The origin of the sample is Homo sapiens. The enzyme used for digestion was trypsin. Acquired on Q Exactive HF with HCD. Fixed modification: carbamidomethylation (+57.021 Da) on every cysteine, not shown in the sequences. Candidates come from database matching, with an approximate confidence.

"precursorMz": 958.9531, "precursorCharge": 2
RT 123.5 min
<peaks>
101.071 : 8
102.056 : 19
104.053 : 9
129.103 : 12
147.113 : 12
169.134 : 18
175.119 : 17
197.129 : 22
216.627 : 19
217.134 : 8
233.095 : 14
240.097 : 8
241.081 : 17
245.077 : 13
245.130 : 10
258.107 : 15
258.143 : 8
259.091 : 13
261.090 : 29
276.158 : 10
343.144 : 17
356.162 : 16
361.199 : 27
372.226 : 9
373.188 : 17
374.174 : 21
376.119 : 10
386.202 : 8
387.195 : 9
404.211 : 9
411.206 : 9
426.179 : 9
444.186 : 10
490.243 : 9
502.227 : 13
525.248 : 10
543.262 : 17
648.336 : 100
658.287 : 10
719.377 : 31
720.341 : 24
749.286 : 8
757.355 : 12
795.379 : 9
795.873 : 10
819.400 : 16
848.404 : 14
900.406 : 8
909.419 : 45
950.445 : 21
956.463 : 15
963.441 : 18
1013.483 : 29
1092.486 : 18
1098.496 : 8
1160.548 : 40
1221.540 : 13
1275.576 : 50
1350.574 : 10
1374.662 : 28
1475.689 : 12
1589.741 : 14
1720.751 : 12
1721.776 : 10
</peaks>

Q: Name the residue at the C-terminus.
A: Residue: arginine (R).

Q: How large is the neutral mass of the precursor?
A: First m/z − 1.00728, then × 2: 1915.892 Da.

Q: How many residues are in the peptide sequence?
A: It contains 16 residues.

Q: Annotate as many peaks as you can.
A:
ion	m/z
y1 +R	175.119
y2 +W	361.199
y3 +E	490.243
y5 +TE	720.341
y6 +V	819.400
y7 +H	956.463
y8 +G	1013.483
y9 +F	1160.548
y10 +D	1275.576
y11 +V	1374.662
y12 +T	1475.689
y13 +N	1589.741
y13(2+)	795.379
y15(2+) +PM	909.419
b2 +VP	197.129
b5 +MNT	543.262
b7 +VD	757.355
b10 +FGH	1098.496
y15-H2O(2+)	900.406
b5-H2O	525.248
a2	169.134
parent-NH3(2+)	950.445
int. EE-H2O	241.081
int. EE	259.091
int. PMN	343.144
int. PMNTVD	658.287
Imm-E	102.056
Imm-M	104.053

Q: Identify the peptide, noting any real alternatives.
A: VPMNTVDFGHVTEEWR - confident, 99%

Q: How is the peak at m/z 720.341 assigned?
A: Peak at m/z 720.341, assigned y5: the last 5 residues (TEEWR), charge 1+.

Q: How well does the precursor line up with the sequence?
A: Calc. m/z 958.9516, error +1.5 ppm.